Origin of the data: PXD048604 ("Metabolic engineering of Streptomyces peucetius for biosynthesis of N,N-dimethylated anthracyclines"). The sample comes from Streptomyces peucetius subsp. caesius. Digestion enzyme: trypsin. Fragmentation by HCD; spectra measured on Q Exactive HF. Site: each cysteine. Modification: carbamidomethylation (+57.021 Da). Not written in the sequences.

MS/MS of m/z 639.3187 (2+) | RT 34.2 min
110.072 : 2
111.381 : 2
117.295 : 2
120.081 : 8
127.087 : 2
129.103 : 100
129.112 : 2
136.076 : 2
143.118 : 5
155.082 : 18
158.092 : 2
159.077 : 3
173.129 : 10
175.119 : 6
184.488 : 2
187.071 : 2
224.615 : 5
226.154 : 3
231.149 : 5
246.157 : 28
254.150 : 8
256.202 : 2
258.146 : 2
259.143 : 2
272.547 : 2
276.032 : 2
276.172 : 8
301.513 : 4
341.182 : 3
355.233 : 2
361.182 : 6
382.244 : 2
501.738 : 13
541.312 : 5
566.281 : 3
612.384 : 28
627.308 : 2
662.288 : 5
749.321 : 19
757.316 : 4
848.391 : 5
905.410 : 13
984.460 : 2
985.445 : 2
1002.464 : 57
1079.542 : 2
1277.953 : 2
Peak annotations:
y_1 +R	175.12
y_2 +A	246.16
y_3 +D	361.18
y_5 +WD	662.29
y_6 +S	749.32
y_7 +V	848.39
y_8 +G	905.41
y_9 +P	1002.46
y_9++	501.74
b_2 +FK	276.17
y_1-NH3	158.09
y_9-H2O	984.46
y_9-NH3	985.45
b_2-NH3	259.14
PG-CO internal	127.09
PG internal	155.08
DA-CO internal	159.08
DA internal	187.07
KP internal	226.15
PGV internal	254.15
PGVS internal	341.18
KPGV internal	382.24
imm. F	120.08
Interpretation: FKPGVSWDDAR
Confidence: confident, 99%
Mods: none
Chemical formula: C58H84N16O17
Bond coverage: 8 of 10
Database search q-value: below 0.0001
Measured neutral mass: 1276.623 Da
Residues whose order the peaks leave open: F1-K2, W7-D8